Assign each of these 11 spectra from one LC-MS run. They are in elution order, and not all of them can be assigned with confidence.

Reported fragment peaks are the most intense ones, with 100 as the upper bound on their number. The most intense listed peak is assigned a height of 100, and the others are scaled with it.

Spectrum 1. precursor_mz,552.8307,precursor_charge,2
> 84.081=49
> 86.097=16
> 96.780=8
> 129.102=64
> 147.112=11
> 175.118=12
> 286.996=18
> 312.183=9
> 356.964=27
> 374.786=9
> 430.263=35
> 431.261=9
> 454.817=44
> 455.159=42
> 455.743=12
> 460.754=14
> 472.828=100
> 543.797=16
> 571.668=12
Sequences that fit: unassigned
Neutral mass: 1103.647 Da

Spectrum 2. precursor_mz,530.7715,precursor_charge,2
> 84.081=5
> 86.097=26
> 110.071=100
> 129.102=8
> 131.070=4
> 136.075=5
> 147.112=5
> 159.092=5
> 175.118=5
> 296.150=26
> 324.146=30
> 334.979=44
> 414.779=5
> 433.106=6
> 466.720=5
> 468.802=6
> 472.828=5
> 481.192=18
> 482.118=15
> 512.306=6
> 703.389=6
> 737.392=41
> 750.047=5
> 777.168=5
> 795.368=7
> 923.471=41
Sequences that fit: no peptide assigned
Neutral mass: 1059.528 Da

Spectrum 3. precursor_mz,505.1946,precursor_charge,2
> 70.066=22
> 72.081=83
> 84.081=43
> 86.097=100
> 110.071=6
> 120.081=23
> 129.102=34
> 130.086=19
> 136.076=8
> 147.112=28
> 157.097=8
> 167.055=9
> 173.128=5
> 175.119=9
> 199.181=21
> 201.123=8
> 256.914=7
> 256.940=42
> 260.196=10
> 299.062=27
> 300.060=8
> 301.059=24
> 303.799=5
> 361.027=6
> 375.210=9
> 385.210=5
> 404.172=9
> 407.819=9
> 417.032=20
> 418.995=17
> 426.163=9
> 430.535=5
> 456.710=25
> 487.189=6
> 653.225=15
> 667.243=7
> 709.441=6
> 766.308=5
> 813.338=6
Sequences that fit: no peptide assigned
Neutral mass: 1008.375 Da

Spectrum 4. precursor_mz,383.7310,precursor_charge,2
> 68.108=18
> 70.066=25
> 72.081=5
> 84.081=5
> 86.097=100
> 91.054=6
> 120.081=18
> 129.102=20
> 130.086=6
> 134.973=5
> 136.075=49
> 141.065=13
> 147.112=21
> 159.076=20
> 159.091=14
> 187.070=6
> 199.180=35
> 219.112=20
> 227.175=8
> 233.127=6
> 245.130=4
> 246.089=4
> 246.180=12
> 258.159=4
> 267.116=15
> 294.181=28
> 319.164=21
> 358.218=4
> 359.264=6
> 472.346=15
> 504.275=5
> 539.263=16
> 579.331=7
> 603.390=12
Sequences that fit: no confident match
Neutral mass: 765.447 Da

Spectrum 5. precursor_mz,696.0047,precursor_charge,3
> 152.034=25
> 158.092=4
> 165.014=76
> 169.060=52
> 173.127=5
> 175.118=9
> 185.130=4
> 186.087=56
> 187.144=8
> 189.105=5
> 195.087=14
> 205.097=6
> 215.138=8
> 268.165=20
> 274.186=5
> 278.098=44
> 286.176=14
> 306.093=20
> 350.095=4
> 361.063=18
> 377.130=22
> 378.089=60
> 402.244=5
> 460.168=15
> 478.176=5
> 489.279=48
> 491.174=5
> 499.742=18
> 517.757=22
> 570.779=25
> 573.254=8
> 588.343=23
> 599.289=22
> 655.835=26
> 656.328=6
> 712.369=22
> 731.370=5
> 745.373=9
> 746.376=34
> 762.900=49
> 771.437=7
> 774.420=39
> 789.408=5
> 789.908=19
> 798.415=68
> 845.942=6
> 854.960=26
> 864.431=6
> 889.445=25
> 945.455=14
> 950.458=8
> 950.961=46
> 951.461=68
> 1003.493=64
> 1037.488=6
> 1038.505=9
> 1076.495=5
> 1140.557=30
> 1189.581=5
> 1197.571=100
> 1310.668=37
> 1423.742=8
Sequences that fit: unknown
Neutral mass: 2084.992 Da

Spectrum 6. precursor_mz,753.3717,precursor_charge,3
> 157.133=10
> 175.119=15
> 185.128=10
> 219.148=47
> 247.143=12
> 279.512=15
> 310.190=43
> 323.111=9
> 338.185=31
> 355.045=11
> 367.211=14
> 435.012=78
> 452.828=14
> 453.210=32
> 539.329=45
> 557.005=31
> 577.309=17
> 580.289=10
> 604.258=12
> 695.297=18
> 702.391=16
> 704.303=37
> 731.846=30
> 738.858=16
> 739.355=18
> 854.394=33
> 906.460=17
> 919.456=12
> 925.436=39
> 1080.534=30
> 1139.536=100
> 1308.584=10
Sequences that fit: unassigned
Neutral mass: 2257.093 Da

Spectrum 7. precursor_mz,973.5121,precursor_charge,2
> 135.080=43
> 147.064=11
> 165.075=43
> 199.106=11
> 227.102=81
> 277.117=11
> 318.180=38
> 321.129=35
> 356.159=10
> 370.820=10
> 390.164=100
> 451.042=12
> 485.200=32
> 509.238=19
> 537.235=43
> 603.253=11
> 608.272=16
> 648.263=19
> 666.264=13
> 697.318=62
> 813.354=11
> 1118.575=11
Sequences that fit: not identified
Neutral mass: 1945.010 Da

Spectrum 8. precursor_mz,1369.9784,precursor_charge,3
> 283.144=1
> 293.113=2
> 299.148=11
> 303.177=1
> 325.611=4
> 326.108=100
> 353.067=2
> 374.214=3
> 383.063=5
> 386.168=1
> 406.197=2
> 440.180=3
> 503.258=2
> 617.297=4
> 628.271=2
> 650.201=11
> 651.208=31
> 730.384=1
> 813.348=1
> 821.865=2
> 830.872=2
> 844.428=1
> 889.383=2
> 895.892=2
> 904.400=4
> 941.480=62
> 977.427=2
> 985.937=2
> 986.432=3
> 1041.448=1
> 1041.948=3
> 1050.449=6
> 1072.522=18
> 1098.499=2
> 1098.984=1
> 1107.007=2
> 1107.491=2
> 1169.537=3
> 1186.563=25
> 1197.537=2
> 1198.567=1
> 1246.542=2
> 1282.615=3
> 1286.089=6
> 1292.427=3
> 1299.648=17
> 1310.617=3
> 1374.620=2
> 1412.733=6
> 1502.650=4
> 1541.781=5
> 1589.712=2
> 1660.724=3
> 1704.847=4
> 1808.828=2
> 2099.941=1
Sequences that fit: unidentified
Neutral mass: 4106.913 Da

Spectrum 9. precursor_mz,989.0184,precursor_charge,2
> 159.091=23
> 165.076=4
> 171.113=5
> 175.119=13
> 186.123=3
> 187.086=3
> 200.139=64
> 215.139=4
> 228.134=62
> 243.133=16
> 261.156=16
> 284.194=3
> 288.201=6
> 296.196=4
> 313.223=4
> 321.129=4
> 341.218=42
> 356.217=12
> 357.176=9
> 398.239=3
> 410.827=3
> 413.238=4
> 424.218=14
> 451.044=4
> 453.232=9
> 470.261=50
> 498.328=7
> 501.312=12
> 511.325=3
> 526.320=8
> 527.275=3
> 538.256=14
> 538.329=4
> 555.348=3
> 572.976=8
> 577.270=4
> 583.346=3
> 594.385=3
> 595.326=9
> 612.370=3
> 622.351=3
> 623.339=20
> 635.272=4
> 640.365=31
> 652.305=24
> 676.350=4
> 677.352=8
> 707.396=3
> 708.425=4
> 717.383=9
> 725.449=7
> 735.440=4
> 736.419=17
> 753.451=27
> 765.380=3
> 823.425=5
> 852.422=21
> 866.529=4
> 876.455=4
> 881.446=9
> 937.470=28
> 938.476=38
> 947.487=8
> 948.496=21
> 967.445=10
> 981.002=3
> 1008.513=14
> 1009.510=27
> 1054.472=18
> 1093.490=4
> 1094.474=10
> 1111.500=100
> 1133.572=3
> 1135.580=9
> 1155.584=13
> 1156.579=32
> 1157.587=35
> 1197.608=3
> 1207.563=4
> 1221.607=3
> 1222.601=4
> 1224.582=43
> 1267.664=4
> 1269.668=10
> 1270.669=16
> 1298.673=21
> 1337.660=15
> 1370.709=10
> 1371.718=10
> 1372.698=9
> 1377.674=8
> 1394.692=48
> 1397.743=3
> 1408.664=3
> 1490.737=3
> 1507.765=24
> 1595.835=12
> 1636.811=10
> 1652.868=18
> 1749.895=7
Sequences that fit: no reliable match
Neutral mass: 1976.022 Da

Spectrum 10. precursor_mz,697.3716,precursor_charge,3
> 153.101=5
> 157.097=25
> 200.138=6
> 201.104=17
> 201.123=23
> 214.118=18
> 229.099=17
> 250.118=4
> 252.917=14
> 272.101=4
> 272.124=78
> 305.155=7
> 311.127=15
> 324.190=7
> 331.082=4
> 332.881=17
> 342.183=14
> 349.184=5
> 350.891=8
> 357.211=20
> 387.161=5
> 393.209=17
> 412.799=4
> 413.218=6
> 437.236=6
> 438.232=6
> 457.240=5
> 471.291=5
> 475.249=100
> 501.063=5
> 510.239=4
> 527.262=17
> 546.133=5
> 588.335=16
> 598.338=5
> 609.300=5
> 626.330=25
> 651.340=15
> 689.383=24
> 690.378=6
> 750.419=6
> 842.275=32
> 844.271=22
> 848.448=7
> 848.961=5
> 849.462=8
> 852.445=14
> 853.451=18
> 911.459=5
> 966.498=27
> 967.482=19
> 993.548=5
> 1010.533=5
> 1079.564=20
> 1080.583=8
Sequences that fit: not identified
Neutral mass: 2089.093 Da

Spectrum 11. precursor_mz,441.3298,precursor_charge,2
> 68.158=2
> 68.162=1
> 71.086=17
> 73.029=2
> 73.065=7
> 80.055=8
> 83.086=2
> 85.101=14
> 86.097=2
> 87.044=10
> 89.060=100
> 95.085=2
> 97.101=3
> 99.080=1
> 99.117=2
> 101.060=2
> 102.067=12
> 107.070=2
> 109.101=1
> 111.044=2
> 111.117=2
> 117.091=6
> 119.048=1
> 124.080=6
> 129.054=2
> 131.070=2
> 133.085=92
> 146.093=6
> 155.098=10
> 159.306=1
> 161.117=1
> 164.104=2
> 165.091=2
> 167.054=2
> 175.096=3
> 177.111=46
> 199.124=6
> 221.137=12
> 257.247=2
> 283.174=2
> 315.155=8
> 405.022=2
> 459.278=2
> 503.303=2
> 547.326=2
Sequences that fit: none found
Neutral mass: 880.645 Da

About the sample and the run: Taxon: Saccharomyces cerevisiae. The study tests whether N-terminal acetyltransferases NatA, NatB and NatC bind translating ribosomes that make specific sets of proteins, especially mitochondrial precursors for NatC. Protein A-tagged catalytic subunits (Ard1p, Nat3p, Mak3p) were immunoprecipitated by selective translating ribosome affinity purification, with an untagged strain as control. Co-purified proteins were identified by label-free LC-MS/MS in two independent experiments. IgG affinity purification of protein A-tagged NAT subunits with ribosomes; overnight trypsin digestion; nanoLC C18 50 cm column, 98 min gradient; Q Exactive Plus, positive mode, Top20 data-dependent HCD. Sample details: strain: BY4741; material: cells; genotype: NAT3-protein A tagged; treatment: bait Nat3p (NatB); extract: IgG affinity purification of translating ribosomes (sel-TRAP). The sample was digested using trypsin. Method used for fragmentation: HCD.